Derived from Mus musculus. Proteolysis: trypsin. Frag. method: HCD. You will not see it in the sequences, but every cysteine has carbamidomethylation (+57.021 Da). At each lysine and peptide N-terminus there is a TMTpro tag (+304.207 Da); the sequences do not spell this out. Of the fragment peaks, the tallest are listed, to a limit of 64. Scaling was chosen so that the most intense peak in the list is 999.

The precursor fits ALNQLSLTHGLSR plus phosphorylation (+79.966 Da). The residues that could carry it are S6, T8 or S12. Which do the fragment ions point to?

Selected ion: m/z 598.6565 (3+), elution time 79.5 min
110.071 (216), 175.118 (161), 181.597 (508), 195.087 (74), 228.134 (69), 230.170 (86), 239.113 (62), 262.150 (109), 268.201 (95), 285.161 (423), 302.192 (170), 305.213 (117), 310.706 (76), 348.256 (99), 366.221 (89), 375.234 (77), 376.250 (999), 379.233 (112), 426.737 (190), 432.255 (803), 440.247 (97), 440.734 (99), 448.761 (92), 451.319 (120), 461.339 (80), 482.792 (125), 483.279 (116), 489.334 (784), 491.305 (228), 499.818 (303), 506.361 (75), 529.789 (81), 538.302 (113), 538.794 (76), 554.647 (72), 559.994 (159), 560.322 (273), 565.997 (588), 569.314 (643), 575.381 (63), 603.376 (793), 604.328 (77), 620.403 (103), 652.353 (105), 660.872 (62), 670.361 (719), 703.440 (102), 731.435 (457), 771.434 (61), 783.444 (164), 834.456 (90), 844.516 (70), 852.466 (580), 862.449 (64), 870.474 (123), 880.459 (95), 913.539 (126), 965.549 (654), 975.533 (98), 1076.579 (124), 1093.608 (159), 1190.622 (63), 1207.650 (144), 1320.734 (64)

ion(s): y(6) at 670.361 and y(7) at 783.444 | fits: S6 | does not fit: T8. What is seen for y(4) at 432.255, y(5) at 569.314 and y(6) at 670.361 fits S6 and does not fit S12. S6 bears the modification, and the peptide is ALNQLS[+79.9663]LTHGLSR.

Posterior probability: 99%
Annotated peaks: imm. H 110.07 | y(1) 175.12 | int. HG 195.09 | int. LN 228.13 | int. TH 239.11 | y(2) 262.15 | y(5)(2+) 285.16 | tag ion 305.21 | a(1) 348.26 | y(3) 375.23 | b(1) 376.25 | y(8)-H3PO4(2+) 426.74 | y(4) 432.26 | a(2) 461.34 | y(9)-H3PO4(2+) 483.28 | b(2) 489.33 | p-H3PO4(3+) 566.00 | y(5) 569.31 | a(3) 575.38 | b(3) 603.38 | y(11)-H3PO4(2+) 604.33 | y(6)-H2O 652.35 | y(12)-H3PO4(2+) 660.87 | y(6) 670.36 | a(4) 703.44 | b(4) 731.44 | y(7) 783.44 | b(5) 844.52 | y(8)-H3PO4 852.47 | b(6)-H3PO4 913.54 | y(9)-H3PO4 965.55 | y(10)-H3PO4 1093.61 | y(12)-H3PO4 1320.73